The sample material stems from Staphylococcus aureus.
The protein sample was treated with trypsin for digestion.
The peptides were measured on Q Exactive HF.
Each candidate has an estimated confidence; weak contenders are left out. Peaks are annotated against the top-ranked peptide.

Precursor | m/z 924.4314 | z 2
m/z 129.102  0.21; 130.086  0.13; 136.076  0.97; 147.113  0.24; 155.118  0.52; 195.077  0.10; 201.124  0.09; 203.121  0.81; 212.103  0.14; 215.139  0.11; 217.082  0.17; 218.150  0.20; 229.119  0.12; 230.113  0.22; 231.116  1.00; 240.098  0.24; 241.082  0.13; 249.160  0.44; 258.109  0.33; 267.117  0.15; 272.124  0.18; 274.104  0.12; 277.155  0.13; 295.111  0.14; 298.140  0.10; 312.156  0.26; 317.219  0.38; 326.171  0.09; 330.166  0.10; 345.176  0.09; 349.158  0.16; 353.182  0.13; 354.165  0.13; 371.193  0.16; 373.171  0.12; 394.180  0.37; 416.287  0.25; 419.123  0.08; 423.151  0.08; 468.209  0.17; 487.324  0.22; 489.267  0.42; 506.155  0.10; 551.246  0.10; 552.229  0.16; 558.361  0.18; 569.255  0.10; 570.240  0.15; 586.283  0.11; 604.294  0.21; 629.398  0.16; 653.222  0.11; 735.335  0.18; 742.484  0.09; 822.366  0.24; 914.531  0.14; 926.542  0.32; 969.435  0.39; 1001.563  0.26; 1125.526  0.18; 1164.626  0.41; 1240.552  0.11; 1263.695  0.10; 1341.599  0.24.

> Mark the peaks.
y(1) +K: 147.113
y(2) +A: 218.150
y(3) +V: 317.219
y(5) +GD: 489.267
y(6) +D: 604.294
y(7) +M: 735.335
y(8) +S: 822.366
y(9) +F: 969.435
y(11) +GV: 1125.526
y(12) +D: 1240.552
y(13) +T: 1341.599
b(2) +VM: 231.116
b(3) +Y: 394.180
y(1)-H2O: 129.102
y(1)-NH3: 130.086
y(2)-NH3: 201.124
y(6)-H2O: 586.283
a(2): 203.121
int. IT: 215.139
int. TD: 217.082
int. YI-CO: 249.160
int. MY-CO: 267.117
int. DGV: 272.124
int. TDG: 274.104
int. YI: 277.155
int. MY: 295.111
int. ITD-H2O: 312.156
int. ITD: 330.166
int. TDGV: 373.171
int. MDGD: 419.123
imm Y: 136.076

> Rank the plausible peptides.
VMYITDGVFSMDGDVAK
Probability correct: 0.99

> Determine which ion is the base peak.
m/z 231.116 is identified as b(2), representing the first 2 residues (VM), charge 1+.

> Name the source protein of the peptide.
Putative pyridoxal phosphate-dependent acyltransferase (SAV0550, P60121), residues 176 to 192.